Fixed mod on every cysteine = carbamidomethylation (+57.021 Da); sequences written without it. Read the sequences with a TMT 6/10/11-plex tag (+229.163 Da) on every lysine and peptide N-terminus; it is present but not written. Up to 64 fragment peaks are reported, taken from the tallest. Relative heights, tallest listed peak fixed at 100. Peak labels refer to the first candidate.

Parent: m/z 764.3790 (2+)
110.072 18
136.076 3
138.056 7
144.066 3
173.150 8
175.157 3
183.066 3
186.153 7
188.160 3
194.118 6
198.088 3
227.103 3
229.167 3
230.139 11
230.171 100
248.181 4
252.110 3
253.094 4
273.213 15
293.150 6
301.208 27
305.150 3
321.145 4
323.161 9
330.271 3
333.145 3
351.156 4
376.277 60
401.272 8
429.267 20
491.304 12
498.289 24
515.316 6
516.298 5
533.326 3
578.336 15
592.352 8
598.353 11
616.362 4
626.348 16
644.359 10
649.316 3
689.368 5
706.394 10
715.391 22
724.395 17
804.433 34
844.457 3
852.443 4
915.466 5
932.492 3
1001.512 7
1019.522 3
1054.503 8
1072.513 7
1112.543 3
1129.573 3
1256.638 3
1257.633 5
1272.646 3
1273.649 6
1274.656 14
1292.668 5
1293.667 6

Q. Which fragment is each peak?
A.
m/z 376.277: y1 +K
m/z 491.304: y2 +D
m/z 578.336: y3 +S
m/z 804.433: y5 +PE
m/z 932.492: y6 +Q
m/z 301.208: b1 +A
m/z 429.267: b2 +Q
m/z 689.368: y4-H2O
m/z 915.466: y6-NH3
m/z 1001.512: y7-H3PO4
m/z 1129.573: y8-H3PO4
m/z 498.289: b3-H3PO4
m/z 626.348: b4-H3PO4
m/z 852.443: b6-H3PO4
m/z 1054.503: b8-H3PO4
m/z 273.213: a1
m/z 401.272: a2
m/z 715.391: p-H3PO4++
m/z 227.103: internal-PE
m/z 230.171: cleaved tag

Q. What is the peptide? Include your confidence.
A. AQS[+79.9663]QPESDK, probability 99%

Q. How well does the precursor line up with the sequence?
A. Taking 764.3765 as the calculated m/z, the error equals +3.3 ppm.

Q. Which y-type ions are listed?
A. y1, y2, y3, y5 and y6.